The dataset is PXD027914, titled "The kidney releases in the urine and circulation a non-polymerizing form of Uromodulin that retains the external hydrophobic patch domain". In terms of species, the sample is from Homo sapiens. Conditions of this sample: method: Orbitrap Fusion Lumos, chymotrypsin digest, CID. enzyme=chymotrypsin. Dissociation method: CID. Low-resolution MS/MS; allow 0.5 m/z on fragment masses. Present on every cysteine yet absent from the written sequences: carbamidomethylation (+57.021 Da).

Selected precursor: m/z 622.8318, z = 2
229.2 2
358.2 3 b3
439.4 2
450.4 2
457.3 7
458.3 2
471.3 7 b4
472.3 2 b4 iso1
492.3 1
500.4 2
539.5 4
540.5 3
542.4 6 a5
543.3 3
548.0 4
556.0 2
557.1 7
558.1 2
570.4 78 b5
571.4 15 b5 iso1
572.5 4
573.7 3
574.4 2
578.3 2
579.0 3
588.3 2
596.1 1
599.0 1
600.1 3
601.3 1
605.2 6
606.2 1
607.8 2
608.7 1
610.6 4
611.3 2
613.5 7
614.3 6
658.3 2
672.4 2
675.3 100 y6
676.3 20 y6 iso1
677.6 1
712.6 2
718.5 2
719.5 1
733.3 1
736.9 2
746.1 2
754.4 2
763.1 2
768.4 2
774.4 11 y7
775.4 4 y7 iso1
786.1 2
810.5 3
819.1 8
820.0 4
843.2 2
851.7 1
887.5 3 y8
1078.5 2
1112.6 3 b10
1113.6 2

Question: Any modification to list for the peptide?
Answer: No.

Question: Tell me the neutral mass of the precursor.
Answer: The calculation (m/z − 1.00728) × 2 returns 1243.649 Da.

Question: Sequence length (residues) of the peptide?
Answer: The peptide has 11 residues.

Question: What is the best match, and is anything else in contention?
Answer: LMIIVPTDTQN, 99%

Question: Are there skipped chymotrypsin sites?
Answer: 1 left uncut: after L1.